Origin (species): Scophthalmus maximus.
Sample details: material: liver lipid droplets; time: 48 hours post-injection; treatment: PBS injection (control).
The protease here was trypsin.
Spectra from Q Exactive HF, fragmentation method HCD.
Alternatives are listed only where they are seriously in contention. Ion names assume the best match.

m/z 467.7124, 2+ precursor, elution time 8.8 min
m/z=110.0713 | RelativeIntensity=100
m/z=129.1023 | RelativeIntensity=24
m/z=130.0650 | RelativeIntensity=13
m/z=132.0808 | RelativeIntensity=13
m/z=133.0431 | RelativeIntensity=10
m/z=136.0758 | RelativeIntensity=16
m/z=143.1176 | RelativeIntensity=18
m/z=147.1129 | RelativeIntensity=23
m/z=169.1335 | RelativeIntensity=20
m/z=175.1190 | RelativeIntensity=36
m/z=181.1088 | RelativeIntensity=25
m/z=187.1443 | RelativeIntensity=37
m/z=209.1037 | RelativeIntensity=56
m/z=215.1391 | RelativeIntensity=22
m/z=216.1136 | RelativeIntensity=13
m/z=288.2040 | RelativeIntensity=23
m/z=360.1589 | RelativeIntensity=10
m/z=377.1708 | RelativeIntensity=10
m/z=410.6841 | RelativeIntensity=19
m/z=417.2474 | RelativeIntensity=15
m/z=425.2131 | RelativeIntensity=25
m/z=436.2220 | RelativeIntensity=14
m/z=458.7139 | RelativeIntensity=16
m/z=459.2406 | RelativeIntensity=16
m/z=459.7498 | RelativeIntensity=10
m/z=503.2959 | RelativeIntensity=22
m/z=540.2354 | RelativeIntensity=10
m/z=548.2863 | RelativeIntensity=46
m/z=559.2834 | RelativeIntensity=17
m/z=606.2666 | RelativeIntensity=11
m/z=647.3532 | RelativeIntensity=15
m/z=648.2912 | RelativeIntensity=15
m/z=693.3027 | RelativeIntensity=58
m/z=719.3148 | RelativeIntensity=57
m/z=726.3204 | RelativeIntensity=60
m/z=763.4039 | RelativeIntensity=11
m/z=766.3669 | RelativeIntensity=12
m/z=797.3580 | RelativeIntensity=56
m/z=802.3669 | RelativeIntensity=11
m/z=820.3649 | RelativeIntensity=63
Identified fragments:
110.0713 → immonium H
136.0758 → immonium Y
175.1190 → y1
181.1088 → a2
209.1037 → b2
377.1708 → b3-H2O
425.2131 → y3
726.3204 → y5
797.3580 → y6
Match: HAWDSYR
Probability: 99%
Modified residues: none
Formula: C42H55N13O12
Bond coverage: 4 of 6
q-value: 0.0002
Precursor neutral mass: 933.410 Da